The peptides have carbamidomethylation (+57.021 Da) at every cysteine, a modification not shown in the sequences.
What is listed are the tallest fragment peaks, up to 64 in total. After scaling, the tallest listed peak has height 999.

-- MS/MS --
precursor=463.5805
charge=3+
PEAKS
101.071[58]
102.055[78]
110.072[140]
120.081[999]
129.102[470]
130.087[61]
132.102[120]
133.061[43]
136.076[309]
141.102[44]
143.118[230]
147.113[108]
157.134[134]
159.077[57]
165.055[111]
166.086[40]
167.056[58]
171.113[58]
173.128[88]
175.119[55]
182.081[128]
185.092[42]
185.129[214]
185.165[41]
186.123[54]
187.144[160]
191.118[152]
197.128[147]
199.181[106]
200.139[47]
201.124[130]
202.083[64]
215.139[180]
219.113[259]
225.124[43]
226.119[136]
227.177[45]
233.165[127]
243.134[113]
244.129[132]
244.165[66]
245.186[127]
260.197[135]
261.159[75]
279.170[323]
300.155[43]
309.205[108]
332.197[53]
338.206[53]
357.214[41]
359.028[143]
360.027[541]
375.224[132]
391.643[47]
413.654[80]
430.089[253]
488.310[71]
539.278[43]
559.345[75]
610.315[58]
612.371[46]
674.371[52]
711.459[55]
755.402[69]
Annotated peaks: 102.055 is a1, 132.102 is y1, 215.139 is a2, 225.124 is b2-H2O, 243.134 is b2, 260.197 is y2, 338.206 is b3-H2O, 357.214 is y3-H2O, 375.224 is y3, 488.310 is y4, 539.278 is b5-H2O, 559.345 is y5, 610.315 is b6-H2O, 674.371 is y6
Sequence: ELISNASDALDKI
Assignment confidence: 90%
Formula: C59H101N15O23
Cleavages seen: 7 of 12
Precursor neutral mass: 1387.720 Da
Stretches of unproven order: E1-L2, I3-S7

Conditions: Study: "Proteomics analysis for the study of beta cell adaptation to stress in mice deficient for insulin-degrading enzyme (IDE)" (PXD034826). The sample was prepared from Mus musculus. Recorded for this sample: strain: NOD; material: pancreatic islets. The sample was digested using trypsin. Measurements were performed with timsTOF as the instrument. These are deconvoluted peaks, so an ion of higher charge, the precursor included, can appear at its 1+ m/z.